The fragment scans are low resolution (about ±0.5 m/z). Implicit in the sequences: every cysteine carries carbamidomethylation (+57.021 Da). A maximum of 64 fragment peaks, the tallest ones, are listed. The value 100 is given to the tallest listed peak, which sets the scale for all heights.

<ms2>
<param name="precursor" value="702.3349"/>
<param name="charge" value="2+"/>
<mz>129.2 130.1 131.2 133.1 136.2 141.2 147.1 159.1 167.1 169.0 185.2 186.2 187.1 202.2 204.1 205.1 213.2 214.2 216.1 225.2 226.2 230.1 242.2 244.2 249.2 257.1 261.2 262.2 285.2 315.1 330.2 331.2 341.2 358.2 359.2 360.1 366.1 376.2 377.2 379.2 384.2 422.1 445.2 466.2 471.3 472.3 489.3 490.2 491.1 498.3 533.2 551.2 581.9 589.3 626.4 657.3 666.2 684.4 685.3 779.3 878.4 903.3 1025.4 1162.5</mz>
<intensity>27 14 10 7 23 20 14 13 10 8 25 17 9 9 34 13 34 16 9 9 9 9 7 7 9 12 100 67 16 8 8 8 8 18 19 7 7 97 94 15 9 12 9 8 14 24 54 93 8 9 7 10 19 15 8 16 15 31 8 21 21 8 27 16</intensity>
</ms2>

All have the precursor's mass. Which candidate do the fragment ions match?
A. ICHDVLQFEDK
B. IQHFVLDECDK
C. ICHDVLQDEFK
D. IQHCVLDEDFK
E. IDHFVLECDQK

Candidate B. Per candidate, the matched b and y ions number 5 for A, 12 for B, 5 for C, 8 for D and 2 for E.

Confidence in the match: 0.99
Identified fragments: 129.2: y1-H2O, 147.1: y1, 225.2: b2-NH3, 242.2: b2, 244.2: y2-H2O, 379.2: b3, 422.1: y3, 498.3: a4, 533.2: y4-H2O, 551.2: y4, 581.9: y9^2+, 666.2: y5, 779.3: y6, 878.4: y7, 1025.4: y8, 1162.5: y9